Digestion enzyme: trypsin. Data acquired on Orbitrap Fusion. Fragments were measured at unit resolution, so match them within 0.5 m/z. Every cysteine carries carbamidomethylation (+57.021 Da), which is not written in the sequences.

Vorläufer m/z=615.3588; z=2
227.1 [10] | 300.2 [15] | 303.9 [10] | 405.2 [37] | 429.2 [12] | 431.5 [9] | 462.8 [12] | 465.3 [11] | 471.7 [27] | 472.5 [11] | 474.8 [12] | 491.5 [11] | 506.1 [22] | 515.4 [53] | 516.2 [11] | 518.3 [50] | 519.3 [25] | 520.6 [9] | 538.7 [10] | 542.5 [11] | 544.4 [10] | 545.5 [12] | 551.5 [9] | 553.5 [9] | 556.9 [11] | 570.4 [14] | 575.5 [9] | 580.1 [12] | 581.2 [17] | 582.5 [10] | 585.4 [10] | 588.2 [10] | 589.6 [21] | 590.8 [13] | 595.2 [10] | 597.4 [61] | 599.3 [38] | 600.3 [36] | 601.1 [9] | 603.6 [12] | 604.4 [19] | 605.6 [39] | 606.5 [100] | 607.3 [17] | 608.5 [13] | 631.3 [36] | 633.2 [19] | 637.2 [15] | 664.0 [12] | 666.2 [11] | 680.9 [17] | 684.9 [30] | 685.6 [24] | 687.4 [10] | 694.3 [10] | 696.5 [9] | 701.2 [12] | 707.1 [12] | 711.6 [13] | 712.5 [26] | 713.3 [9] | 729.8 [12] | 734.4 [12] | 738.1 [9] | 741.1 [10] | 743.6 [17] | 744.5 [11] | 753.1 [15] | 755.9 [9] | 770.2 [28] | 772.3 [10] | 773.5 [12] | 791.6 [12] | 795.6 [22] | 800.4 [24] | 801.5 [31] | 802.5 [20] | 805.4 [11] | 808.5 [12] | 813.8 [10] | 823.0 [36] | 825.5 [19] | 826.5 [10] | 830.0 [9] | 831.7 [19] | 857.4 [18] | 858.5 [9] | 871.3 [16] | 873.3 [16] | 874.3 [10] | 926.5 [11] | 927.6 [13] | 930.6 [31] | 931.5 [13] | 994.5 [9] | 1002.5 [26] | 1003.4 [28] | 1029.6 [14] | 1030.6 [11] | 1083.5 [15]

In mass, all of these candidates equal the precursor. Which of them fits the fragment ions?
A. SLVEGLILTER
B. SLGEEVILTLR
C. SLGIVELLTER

SLVEGLILTER, choice A. Matched b and y ions: 16 for A, 3 for B and 10 for C.

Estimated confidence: 99%
Fragment ions: 405.2 y3+, 518.3 y4+, 631.3 y5+, 801.5 y7+, 930.6 y8+, 1029.6 y9+, 515.4 y9++, 300.2 b3+, 429.2 b4+, 599.3 b6+, 712.5 b7+, 825.5 b8+, 926.5 b9+, 606.5 precursor-H2O++, 713.3 b7+ isotope, 802.5 y7+ isotope, 826.5 b8+ isotope, 931.5 y8+ isotope, 1030.6 y9+ isotope